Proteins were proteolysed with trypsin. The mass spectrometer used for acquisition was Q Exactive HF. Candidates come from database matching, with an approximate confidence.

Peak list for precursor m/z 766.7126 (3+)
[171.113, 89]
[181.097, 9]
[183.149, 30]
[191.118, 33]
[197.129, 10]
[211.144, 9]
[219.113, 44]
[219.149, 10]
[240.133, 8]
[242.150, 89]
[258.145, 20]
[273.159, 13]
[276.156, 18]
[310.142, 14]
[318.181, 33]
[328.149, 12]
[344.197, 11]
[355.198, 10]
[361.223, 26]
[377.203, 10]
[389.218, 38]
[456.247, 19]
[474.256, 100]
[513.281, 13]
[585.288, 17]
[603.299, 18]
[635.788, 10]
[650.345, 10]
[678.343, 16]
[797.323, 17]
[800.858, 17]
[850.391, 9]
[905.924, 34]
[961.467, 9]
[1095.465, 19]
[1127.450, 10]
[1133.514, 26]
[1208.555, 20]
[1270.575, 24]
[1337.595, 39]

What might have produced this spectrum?
AVAFVPISGWHGDNMIEPTEK (99%)

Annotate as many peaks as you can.
276.16 (y2) | 377.20 (y3) | 474.26 (y4) | 603.30 (y5) | 961.47 (y8) | 1133.51 (y10) | 1270.58 (y11) | 635.79 (y11²⁺) | 800.86 (y14²⁺) | 905.92 (y16²⁺) | 171.11 (b2) | 242.15 (b3) | 389.22 (b4) | 258.15 (y2-H2O) | 456.25 (y4-H2O) | 585.29 (y5-H2O) | 361.22 (a4) | 183.15 (int PI-CO) | 191.12 (int AF-CO) | 197.13 (int VP) | 211.14 (int PI) | 219.11 (int AF) | 310.14 (int EPT-H2O) | 318.18 (int VAF) | 328.15 (int EPT) | 344.20 (int FVP) | 355.20 (int PISG)

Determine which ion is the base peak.
m/z 474.256 is assigned as y4, that is, the last 4 residues (PTEK), charge 1+.